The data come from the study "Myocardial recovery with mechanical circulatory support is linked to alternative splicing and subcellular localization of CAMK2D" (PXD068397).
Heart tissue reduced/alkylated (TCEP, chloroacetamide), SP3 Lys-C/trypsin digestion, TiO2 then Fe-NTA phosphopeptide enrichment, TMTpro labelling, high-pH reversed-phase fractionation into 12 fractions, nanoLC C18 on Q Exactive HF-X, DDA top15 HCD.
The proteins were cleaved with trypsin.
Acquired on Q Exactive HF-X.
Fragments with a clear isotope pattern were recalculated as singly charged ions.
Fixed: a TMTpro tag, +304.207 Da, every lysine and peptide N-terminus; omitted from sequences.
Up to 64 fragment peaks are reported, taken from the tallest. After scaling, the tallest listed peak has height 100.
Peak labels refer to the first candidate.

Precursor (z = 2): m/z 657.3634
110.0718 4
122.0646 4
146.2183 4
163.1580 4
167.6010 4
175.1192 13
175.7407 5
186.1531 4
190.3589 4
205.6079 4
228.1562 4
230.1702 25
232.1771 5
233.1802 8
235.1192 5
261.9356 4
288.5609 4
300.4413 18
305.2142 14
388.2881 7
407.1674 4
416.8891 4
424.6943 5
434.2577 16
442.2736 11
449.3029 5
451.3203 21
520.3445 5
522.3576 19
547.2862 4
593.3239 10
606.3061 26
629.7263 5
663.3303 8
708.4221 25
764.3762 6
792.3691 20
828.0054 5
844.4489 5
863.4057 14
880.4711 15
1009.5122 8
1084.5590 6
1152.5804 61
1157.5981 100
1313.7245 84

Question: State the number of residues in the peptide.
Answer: A total of 7 residues.

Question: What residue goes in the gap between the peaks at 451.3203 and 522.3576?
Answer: The spacing of 71.0373 matches alanine (A), whose residue mass is 71.0371.

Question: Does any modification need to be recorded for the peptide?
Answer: None.

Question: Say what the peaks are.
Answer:
451.3203	y1 +K
522.3576	y2 +A
708.4221	y4 +GE
880.4711	y6 +GD
434.2577	b1 +E
606.3061	b3 +GD
663.3303	b4 +G
792.3691	b5 +E
863.4057	b6 +A
764.3762	a5
1313.7245	precursor
305.2142	intact tag

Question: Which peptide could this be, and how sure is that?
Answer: EGDGEAK
Chance of being right: 0.95

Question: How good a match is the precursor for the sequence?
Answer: We calculate m/z 657.3633, so the error is +0.2 ppm.